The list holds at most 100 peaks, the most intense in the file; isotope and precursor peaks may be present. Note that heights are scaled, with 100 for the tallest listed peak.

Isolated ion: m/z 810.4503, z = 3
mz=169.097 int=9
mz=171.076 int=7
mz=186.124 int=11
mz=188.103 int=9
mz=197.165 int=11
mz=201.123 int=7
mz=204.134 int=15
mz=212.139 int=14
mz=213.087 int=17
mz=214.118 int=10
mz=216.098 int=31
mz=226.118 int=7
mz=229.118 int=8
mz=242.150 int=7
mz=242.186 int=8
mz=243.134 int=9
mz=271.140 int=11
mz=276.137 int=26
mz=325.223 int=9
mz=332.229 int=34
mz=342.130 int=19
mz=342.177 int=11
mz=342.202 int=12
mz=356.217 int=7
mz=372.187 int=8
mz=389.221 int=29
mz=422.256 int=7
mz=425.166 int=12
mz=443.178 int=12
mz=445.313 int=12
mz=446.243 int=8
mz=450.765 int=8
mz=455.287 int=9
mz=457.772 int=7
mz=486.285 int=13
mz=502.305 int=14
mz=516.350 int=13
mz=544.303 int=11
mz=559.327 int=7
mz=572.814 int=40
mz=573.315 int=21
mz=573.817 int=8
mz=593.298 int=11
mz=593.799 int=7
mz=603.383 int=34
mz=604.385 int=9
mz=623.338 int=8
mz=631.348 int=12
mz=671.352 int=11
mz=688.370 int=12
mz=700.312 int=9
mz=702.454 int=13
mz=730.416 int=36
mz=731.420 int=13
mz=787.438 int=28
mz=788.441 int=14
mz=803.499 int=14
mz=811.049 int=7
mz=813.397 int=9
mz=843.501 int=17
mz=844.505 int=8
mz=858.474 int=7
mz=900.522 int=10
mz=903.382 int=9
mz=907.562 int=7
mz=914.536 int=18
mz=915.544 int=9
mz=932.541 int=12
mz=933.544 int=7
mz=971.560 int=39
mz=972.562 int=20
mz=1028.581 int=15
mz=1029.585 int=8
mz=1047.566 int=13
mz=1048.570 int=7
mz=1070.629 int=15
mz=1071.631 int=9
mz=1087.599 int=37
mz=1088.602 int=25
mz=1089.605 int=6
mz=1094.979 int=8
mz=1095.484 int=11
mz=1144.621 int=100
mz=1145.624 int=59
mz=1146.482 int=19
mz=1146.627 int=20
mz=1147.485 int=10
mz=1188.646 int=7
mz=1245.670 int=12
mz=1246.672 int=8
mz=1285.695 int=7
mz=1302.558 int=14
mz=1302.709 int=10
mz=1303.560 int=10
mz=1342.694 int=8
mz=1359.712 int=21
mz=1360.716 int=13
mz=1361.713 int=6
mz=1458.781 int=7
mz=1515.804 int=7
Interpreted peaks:
y1 +K[+57.0215]	204.134
y2 +K	332.229
y3 +I	445.313
y4 +A	516.350
y5 +S	603.383
y6 +V	702.454
y7 +T	803.499
y8 +E	932.541
y9 +D	1047.566
y10 +P	1144.621
y10 2+	572.814
y11 +T	1245.670
y11 2+	623.338
y12 +N	1359.712
y13 +V	1458.781
y14 +G	1515.804
b2 +M[+15.9949]K	276.137
b3 +L	389.221
b4 +I	502.305
b5 +E	631.348
b6 +V	730.416
b7 +I	843.501
b7 2+	422.256
b8 +A	914.536
b8 2+	457.772
b9 +G	971.560
b9 2+	486.285
b10 +V	1070.629
y1-H2O	186.124
y12-NH3	1342.694
y12-H2O 2+	671.352
b2-CH4SO	212.139
b3-CH4SO	325.223
b9-CH4SO	907.562
int NT-CO	188.103
int TV	201.123
int PD	213.087
int VN	214.118
int NT	216.098
int EV	229.118
int IAG	242.150
int KL	242.186
int IE	243.134
int GVN	271.140
int PDE	342.130
int AGVN	342.177
int IEV	342.202
int LIE	356.217
int GVNT	372.187
int TPDE	443.178
int LIEV	455.287
y10 2+ 13C	573.315
y10 2+ 13C2	573.817
y5 13C	604.385
b6 13C	731.420
b7 13C	844.505
b8 13C	915.544
y8 13C	933.544
b9 13C	972.562
y9 13C	1048.570
b10 13C	1071.631
y10 13C	1145.624
y10 13C2	1146.627
y11 13C	1246.672
y12 13C	1360.716
y12 13C2	1361.713
Peptide call: M[+15.9949]KLIEVIAGVNTPDETVSAIKK[+57.0215] (75%); else other (25%)
Precursor neutral mass: 2428.329 Da

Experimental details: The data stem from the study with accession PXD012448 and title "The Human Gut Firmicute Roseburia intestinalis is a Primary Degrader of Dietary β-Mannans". Sample: Roseburia intestinalis L1-82. The study asks how the gut Firmicute Roseburia intestinalis degrades dietary β-mannans. Cultures grown on YCFA with glucose or acetylated galactoglucomannan (AcGGM) as sole carbon source were compared by label-free proteomics of gel-fractionated proteins. Sample details: strain: L1-82; genome: PRJNA30005; medium: YCFA with 0.5% glucose; time: mid-exponential phase. The peptides result from digestion with trypsin. Fragment spectra were generated by HCD and measured on Q Exactive.